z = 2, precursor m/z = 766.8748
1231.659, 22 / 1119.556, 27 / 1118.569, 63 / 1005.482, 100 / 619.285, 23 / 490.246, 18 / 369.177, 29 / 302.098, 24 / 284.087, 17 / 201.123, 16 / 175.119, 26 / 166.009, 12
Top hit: EGDILC(cam)LLEWER
Probability correct: 99%
Modified residues: carbamidomethylation on C6 | Chemical formula: C67H105N17O22S | Error: +0.6 ppm | Explained intensity: 78% | Observed mass: 1531.735 Da | Residues whose order the peaks leave open: E1-D3, C6-L8, W10-E11
What each peak is: y(1) (175.119) | b(3)-H2O (284.087) | b(3) (302.098) | y(3) (490.246) | y(4) (619.285) | y(7) (1005.482) | y(8) (1118.569) | y(9) (1231.659)

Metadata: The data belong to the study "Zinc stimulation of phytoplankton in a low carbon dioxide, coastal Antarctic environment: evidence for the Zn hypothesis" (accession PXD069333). Sample details: organism: marine phytoplankton community (marine metagenome); material: seawater particulate biomass on GFF filter; setting: coastal Antarctic surface ocean, shipboard incubation; treatment: unamended control. Protein digestion was performed with trypsin. The instrument used was Orbitrap Fusion.